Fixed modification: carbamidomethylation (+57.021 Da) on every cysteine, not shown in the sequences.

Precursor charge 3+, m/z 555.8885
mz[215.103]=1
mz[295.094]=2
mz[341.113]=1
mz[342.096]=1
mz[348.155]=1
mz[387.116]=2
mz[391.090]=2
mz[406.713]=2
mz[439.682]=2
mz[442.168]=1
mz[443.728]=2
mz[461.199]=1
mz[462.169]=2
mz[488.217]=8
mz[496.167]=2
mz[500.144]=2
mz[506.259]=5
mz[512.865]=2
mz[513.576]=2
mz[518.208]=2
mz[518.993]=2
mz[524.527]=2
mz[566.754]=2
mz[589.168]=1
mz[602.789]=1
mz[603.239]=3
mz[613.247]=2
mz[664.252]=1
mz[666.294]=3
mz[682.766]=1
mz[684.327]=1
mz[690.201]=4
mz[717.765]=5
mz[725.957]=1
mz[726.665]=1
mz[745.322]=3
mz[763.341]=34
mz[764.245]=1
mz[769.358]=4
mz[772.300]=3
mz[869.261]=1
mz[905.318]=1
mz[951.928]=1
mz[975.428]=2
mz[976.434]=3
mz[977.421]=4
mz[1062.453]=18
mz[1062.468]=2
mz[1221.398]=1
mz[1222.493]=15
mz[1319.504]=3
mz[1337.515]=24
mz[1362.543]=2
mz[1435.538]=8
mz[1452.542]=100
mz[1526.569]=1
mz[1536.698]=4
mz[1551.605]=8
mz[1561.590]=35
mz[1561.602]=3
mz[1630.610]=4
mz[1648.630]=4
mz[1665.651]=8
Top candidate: NVDDCSPDPCHHGR
Conf.: almost certain, 99%
Modified residues: only the fixed ones | Monoisotopic mass: 1664.6420 Da | Precursor error: +1.0 ppm | Share of listed intensity explained: 68% | Backbone bonds with an ion: 11 of 13 | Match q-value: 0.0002 | From protein: Neurogenic locus notch homolog protein 3 (NOTCH3, Q9UM47) | Residues: 545-558 | Order taken from the database: G13-R14
Assigned peaks: 506.26 -> y4+; 666.29 -> y5+; 763.34 -> y6+; 439.68 -> y7++; 975.43 -> y8+; 488.22 -> y8++; 1062.45 -> y9+; 1222.49 -> y10+; 1337.52 -> y11+; 1452.54 -> y12+; 1551.61 -> y13+; 717.77 -> b12++; 603.24 -> y10-NH3++; 1319.50 -> y11-H2O+; 1435.54 -> y12-NH3+; 1665.65 -> precursor+; 215.10 -> VD internal; 391.09 -> DDC internal; 976.43 -> y8+ iso1

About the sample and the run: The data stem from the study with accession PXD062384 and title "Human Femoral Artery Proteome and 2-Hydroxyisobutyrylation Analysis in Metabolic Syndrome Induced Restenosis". This sample is of Homo sapiens origin. The protease used was trypsin. The measurements were made on timsTOF Pro. Note that fragments of known charge are reported as if singly charged.